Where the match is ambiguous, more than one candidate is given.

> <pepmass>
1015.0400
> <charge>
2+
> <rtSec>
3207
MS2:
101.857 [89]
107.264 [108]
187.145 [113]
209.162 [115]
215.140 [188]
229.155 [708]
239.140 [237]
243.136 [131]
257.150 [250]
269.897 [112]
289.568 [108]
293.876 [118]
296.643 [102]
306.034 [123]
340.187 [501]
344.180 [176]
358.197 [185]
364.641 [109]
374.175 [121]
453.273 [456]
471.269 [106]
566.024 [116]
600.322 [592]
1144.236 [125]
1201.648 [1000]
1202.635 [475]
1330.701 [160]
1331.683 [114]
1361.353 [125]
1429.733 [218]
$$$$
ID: (ac)-TITLEVEPSDTIENVKAK, 0.40; none of these, 0.60
Interpreted peaks:
* 1201.648 = y11+
* 1330.701 = y12+ +E
* 1429.733 = y13+ +V
* 257.150 = b2+ +(ac)-TI
* 358.197 = b3+ +T
* 600.322 = b5+ +LE
* 239.140 = b2-H2O+
* 340.187 = b3-H2O+
* 453.273 = b4-H2O+
* 229.155 = a2+
* 187.145 = internal IT-CO
* 215.140 = internal IT
* 243.136 = internal LE
* 344.180 = internal TLE

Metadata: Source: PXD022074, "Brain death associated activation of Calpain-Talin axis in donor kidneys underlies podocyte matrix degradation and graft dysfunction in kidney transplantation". The material is from Homo sapiens. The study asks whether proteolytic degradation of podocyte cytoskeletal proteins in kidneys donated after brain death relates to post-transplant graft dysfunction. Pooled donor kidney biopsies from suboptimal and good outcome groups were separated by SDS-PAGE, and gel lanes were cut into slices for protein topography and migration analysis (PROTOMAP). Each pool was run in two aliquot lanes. Sample conditions: run type: fraction series; material: kidney cortex biopsy, pooled; fraction: gel slice 24. Protease for the digest: trypsin. The instrument in this experiment was Q Exactive HF.